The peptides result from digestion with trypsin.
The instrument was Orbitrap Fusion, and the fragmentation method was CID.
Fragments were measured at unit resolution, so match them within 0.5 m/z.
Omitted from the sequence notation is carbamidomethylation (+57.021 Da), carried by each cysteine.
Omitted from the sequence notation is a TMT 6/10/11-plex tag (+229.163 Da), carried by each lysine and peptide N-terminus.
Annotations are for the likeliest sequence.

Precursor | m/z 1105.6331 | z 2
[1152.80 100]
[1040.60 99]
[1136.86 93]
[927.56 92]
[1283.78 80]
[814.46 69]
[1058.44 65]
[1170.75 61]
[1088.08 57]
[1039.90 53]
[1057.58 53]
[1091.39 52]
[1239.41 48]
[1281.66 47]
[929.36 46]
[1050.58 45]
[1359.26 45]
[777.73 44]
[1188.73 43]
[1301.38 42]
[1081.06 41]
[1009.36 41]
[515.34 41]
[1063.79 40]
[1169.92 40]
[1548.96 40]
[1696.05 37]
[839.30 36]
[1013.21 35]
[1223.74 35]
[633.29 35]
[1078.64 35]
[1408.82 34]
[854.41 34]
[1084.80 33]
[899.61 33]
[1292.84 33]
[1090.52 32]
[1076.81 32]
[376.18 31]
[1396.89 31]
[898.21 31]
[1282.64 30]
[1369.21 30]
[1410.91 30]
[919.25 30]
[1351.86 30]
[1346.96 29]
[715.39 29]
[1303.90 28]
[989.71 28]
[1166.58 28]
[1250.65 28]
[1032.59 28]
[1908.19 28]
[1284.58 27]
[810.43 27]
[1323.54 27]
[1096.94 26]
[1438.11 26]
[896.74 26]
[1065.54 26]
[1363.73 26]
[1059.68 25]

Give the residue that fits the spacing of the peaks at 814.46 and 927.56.
The gap amounts to 113.10; the matching residue is leucine or isoleucine (L/I) at residue mass 113.08.

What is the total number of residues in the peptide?
Its length is 18 residues.

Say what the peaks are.
* 1057.58 = y9+
* 1170.75 = y10+
* 1283.78 = y11+
* 1396.89 = y12+
* 1696.05 = y15+
* 515.34 = b3+
* 715.39 = b5+
* 814.46 = b6+
* 927.56 = b7+
* 1040.60 = b8+
* 1281.66 = b10+
* 1410.91 = b11+
* 1908.19 = b16+
* 1096.94 = parent-H2O++
* 1282.64 = b10+ isotope

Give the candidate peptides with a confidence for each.
AVDEAVILLQEIGVLDQR
Posterior probability: 99%

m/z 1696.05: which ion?
m/z 1696.05 is labelled y15+, which refers to the last 15 residues (EAVILLQEIGVLDQR), charge 1+.